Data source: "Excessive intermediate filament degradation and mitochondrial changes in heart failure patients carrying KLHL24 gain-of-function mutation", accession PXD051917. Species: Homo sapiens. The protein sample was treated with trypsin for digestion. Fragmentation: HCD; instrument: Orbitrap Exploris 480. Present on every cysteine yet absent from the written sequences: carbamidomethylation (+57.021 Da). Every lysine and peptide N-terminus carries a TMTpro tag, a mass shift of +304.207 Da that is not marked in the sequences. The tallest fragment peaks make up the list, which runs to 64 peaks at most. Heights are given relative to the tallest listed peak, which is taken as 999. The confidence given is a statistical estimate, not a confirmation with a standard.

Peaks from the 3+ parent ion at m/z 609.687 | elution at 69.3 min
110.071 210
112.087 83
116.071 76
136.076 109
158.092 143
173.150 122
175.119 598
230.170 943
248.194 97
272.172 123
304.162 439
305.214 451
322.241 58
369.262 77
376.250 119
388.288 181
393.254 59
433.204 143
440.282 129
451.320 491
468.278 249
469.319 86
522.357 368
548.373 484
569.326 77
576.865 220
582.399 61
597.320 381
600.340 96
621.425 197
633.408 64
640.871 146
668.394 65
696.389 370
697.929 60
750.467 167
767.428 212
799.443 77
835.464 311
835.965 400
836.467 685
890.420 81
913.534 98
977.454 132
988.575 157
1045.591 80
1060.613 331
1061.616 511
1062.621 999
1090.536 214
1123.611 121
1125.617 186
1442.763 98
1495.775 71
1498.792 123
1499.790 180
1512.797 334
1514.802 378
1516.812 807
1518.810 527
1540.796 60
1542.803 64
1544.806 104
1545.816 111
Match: KLSSQLEEER
Probability: 90%
Also possible: none in contention
Intensity explained: 18%; Cleavages seen: 8 of 9; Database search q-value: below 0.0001; Protein: CTTNBP2 N-terminal-like protein (CTTNBP2NL, Q9P2B4); Residues: 163-172; Taxon: Homo sapiens; Precursor neutral mass: 1826.039 Da
Assignments: y1 = 175.119, whole tag = 305.214, y2 = 304.162, b5(2+) = 576.865, y9 = 1090.536, y1-17 = 158.092, y3 = 433.204, y8 = 977.454, b3(2+) = 469.319, immonium R-17 = 112.087, y7 = 890.420, b1(2+) = 369.262, b6(2+) = 633.408, b7(2+) = 697.929